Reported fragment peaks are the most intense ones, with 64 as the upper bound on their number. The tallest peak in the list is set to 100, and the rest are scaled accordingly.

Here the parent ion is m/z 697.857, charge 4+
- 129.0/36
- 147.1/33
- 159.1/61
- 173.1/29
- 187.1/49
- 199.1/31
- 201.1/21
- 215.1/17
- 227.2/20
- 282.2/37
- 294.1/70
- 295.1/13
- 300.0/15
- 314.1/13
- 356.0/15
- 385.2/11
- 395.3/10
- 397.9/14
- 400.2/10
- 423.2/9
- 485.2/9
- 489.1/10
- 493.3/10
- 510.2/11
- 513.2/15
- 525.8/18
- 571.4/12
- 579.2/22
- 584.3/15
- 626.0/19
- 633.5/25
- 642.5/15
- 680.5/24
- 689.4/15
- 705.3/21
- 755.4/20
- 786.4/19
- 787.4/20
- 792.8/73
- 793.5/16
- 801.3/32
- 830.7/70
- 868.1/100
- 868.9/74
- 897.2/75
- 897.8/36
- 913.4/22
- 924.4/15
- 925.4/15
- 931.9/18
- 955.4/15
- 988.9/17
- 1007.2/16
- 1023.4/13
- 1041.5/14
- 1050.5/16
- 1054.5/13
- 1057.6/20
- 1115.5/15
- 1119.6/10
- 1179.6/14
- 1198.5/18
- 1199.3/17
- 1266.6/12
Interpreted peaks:
y1: 147.1
y2: 294.1
y3: 423.2
y7: 913.4
y8: 1050.5
y8(2+): 525.8
y9: 1179.6
y10: 1266.6
y14(2+): 868.1
y14(3+): 579.2
y16(2+): 988.9
y17(2+): 1057.6
y18(2+): 1115.5
y19(3+): 792.8
y20(3+): 830.7
y22(3+): 897.2
b2: 187.1
b3: 300.0
b9: 1054.5
y1-H2O: 129.0
b3-H2O: 282.2
b4-H2O: 395.3
a2: 159.1
b12(2+) or y17(3+): 705.3
Candidate sequences: {"VSLLFDHLEPEELSEHLTYLEFK": 0.99}
Mods: none; Chemical formula: C130H194N28O40; Calculated mass: 2787.4007 Da; Cleavages seen: 15 of 22; Source protein: RAS guanyl-releasing protein 1 (Rasgrp1, Q9Z1S3); Protein positions: 197-219; Organism: Mus musculus; Precursor neutral mass: 2787.399 Da; Order taken from the database: L8-E9, P10-L13, L17-L20

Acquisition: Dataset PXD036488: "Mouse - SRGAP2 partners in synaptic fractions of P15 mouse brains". The analysed material came from Mus musculus. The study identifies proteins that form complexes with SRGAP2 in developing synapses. Proteins were cut into peptides with trypsin. Instrument: Orbitrap Fusion; fragmentation: HCD. MS2 resolution: low (0.5 m/z tolerance).